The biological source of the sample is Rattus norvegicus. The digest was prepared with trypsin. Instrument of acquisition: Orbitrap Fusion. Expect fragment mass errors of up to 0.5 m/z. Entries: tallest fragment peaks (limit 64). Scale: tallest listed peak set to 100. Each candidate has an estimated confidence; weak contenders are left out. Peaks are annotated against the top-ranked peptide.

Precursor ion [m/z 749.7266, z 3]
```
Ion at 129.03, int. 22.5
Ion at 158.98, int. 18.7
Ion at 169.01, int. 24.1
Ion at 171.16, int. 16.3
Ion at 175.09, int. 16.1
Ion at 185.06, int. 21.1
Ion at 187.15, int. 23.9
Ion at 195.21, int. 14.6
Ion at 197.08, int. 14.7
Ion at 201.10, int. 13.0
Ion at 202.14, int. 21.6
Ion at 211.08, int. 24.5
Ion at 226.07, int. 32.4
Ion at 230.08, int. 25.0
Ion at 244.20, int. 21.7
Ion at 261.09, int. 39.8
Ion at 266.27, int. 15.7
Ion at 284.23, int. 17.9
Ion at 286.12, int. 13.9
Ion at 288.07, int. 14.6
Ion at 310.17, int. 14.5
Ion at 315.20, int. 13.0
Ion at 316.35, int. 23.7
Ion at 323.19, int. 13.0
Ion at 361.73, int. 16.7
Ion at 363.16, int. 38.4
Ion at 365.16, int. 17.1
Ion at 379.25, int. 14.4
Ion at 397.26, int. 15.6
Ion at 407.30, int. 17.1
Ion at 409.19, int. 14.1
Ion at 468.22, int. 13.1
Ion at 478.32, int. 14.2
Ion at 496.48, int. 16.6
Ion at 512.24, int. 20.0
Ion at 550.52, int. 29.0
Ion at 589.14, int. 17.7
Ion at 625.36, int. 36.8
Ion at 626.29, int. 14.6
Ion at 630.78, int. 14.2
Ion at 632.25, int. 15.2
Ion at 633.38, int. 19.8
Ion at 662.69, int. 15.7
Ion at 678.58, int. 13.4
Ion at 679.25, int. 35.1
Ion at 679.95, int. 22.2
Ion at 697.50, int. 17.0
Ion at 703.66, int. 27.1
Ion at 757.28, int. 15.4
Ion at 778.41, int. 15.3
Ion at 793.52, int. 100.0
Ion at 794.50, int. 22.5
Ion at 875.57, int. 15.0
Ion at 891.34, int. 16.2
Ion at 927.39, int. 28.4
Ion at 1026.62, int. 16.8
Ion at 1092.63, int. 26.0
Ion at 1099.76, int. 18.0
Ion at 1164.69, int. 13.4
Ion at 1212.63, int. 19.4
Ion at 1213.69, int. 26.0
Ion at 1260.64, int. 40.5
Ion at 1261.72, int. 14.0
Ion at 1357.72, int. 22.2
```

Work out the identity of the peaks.
| m/z | ion |
|---|---|
| 261.09 | y2 |
| 632.25 | y6 |
| 891.34 | y9 |
| 1092.63 | y12 |
| 1260.64 | y14 |
| 630.78 | y14^2 |
| 1357.72 | y15 |
| 211.08 | b2 |
| 310.17 | b3 |
| 397.26 | b4 |
| 496.48 | b5 |
| 625.36 | b6 |
| 793.52 | b8 |
| 1212.63 | b13 |
| 244.20 | y2-NH3 |
| 379.25 | b4-H2O |
| 478.32 | b5-H2O |
| 679.25 | y15^2 or b15^2 |
| 626.29 | b6 iso1 |
| 794.50 | b8 iso1 |
| 1261.72 | y14 iso1 |

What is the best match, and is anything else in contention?
LPVSVEPAPPPAGGSSTAASNVNK, probability 99%

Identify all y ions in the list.
y2, y6, y9, y12, y14 and y15.

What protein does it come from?
Coiled coil domain containing 88A (Ccdc88a, A0A8I6A5W7), residues 1833 to 1856.

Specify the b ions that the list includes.
b2, b3, b4, b5, b6, b8 and b13.

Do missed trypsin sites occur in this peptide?
No site was missed.